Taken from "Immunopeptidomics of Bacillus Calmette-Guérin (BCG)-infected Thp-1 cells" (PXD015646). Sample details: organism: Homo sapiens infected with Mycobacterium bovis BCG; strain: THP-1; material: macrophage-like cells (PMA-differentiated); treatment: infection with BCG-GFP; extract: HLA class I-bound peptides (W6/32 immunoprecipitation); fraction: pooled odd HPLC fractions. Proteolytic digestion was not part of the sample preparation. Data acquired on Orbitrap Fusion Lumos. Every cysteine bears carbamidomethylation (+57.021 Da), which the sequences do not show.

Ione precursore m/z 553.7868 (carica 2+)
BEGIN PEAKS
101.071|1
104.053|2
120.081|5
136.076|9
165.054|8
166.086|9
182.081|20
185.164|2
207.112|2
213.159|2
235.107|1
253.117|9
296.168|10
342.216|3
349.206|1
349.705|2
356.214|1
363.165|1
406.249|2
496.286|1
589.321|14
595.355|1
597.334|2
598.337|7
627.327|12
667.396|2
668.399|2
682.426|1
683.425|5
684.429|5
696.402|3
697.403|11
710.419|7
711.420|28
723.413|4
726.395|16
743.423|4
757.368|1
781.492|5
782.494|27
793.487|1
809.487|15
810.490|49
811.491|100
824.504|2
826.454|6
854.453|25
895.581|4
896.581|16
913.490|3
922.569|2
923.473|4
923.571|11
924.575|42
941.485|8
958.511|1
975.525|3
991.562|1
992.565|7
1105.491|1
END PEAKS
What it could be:
1) MPRLEVQSF (0.99)
Modifications: none
Molecular formula: C49H79N13O14S
Precursor error: +0.0 ppm
Neutral mass: 1105.559 Da
Labelled peaks: {"101.071": "imm(Q)", "104.053": "imm(M)", "120.081": "imm(F)", "166.086": "y1", "235.107": "y2-H2O", "253.117": "y2", "363.165": "y3-H2O", "627.327": "b5", "726.395": "b6", "826.454": "a7", "854.453": "b7", "913.490": "a8", "923.473": "b8-H2O", "941.485": "b8", "975.525": "y8"}